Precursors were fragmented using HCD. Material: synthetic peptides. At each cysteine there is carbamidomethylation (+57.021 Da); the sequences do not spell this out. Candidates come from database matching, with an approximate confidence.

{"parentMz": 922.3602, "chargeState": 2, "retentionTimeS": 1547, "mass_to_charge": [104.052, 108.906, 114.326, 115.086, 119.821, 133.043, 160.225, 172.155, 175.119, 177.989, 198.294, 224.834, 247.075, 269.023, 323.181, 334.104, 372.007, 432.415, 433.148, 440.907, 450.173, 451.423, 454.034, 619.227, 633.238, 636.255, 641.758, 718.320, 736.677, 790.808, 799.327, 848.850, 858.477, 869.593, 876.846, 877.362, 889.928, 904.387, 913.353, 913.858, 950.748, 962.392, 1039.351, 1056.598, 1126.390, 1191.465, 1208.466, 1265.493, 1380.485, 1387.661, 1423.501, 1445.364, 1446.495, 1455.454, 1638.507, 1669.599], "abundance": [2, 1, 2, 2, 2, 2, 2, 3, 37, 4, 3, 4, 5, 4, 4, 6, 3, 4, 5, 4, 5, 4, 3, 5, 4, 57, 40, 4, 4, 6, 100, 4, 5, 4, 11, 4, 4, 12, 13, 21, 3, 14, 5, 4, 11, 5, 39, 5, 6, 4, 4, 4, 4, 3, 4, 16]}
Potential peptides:
* MDSLDRSCQDWCDR	almost certain, 99%
Molecular formula: C71H110N24O28S3
Precursor mass error: -1.4 ppm
Observed mass: 1842.706 Da
Fragment matches:
104.052  Imm-M
133.043  Imm-C(cam)
175.119  y1+
247.075  b2+
334.104  b3+
433.148  y3-NH3+
450.173  y3+
619.227  y4-NH3+
633.238  y9-NH3++
636.255  y4+
641.758  y9++
718.320  b6+
790.808  y12-NH3++
799.327  y12++
913.353  parent-H2O++
913.858  parent-NH3++
1126.390  y8+
1208.466  b10+
1265.493  y9-NH3+
1380.485  y10-NH3+
1669.599  b13+